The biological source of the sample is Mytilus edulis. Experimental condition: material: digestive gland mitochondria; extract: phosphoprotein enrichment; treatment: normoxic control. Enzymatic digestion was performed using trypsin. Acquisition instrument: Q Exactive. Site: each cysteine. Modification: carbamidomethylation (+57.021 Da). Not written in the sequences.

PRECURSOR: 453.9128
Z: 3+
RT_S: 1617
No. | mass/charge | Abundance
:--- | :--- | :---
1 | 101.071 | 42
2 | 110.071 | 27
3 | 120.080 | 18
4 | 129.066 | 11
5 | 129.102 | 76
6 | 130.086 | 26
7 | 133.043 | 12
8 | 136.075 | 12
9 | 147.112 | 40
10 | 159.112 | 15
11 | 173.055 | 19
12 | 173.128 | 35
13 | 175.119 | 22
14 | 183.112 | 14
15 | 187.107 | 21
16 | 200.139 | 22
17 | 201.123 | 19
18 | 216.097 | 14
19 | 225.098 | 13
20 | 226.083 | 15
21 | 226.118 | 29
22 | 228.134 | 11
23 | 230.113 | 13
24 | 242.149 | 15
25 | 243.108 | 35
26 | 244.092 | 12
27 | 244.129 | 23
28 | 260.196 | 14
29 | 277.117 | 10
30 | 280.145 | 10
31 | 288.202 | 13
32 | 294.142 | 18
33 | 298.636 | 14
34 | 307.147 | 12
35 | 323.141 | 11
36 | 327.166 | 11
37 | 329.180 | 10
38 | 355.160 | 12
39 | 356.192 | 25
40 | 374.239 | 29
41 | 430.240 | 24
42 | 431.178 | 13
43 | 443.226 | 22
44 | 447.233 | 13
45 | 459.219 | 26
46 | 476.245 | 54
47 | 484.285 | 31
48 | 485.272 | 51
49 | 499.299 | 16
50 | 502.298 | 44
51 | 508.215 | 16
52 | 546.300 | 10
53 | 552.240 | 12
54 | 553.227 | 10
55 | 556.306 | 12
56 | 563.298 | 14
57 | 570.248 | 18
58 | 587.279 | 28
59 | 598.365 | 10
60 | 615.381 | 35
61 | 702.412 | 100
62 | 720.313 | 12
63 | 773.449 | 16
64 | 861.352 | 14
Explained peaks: [(101.071, "imm Q"), (129.102, "y1-18"), (130.086, "y1-17"), (147.112, "y1"), (226.118, "b2-18"), (230.113, "b4^2+"), (244.129, "b2"), (260.196, "y2"), (294.142, "b5^2+"), (327.166, "b3-18"), (329.180, "int(SIQ)"), (356.192, "int(IQN)"), (374.239, "y3"), (443.226, "int(SIQN)"), (459.219, "b4"), (484.285, "y4-18"), (485.272, "y4-17"), (502.298, "y4"), (570.248, "b5-17"), (587.279, "b5"), (615.381, "y5"), (702.412, "y6"), (773.449, "y7")]
Putative peptide: DKTNQASIQNIK
Posterior probability: 99%
Not ruled out: nothing close
Modifications: none
Elemental formula: C56H98N18O21
Calculated monoisotopic mass: 1358.7154 Da
Intensity explained: 52%
Cleavages seen: 9 of 11
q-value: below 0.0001
Protein match: Carnitine O-acetyltransferase (MEDL_67264, A0A8S3VE65)
Protein's organism: Mytilus edulis
Residues whose order the peaks leave open: D1-K2, T3-N4